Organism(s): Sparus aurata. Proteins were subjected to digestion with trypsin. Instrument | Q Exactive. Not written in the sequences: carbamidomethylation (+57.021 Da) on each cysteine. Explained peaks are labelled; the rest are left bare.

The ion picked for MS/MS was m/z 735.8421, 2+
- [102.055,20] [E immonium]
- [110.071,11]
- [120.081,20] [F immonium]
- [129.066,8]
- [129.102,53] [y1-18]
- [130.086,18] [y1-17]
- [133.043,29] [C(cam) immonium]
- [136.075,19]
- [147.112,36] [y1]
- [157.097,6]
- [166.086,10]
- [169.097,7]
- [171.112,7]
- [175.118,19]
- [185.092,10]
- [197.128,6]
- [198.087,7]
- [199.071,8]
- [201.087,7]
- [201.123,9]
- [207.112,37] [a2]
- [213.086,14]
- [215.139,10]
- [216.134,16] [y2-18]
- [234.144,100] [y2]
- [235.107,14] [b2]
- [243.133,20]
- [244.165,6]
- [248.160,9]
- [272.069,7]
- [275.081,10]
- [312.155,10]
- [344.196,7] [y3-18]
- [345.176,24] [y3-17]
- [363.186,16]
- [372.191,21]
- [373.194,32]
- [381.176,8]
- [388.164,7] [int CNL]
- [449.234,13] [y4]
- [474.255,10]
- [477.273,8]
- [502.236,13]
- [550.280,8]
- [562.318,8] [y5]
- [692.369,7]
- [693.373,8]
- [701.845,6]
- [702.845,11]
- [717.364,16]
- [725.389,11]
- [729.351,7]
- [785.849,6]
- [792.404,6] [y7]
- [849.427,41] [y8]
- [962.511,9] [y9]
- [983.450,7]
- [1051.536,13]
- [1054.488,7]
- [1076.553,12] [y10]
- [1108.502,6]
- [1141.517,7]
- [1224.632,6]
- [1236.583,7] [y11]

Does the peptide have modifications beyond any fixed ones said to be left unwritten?
Nope.

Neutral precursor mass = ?
1469.670 Da, where the mass equals 2 times (m/z − 1.00728).

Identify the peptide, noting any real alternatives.
SFCNLGTELSQSK (0.90)